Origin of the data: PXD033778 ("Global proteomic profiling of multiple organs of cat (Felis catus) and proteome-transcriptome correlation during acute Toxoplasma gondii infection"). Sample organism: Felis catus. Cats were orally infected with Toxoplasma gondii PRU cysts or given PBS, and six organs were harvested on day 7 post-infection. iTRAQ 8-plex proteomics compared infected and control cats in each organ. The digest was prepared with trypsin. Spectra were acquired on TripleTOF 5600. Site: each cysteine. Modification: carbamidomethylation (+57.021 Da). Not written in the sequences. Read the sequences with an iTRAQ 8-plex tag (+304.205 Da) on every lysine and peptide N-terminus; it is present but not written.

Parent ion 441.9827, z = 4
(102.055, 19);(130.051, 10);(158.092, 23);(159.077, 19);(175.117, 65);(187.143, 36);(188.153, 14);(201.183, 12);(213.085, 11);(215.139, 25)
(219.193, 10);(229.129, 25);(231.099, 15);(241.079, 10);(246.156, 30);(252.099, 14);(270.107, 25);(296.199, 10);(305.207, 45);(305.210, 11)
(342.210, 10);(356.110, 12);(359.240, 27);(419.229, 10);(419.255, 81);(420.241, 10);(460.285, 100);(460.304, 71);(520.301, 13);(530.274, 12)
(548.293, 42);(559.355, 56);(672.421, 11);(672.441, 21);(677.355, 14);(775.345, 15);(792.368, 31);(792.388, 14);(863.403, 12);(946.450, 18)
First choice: NEEDATELVTLAR
ID confidence: very high
Modified residues: only the fixed ones
Calculated monoisotopic mass: 1763.9208 Da
Mass error: -10.8 ppm
Intensity explained: 68%
Bonds covered: 10 of 12
Protein: Ubiquitin-like modifier-activating enzyme 1 (UBA1, A0ABI7WAR7)
Protein positions: 365-377
Order taken from the database: E3-D4, T6-E7
Ion assignments: imm E (102.055) | y(1)-NH3 (158.092) | y(1) (175.117) | int. TL-CO (187.143) | int. TE-H2O (213.085) | int. TL (215.139) | y(2)-NH3 (229.129) | int. TE (231.099) | y(2) (246.156) | cleaved tag (305.210) | y(3)-NH3 (342.210) | y(3) (359.240) | b(1) (419.255) | y(4) (460.285) | a(2) (520.301) | b(2) (548.293) | y(5) (559.355) | y(6) (672.441) | b(4)-NH3 (775.345) | b(4) (792.368) | b(5) (863.403) | b(6)-H2O (946.450)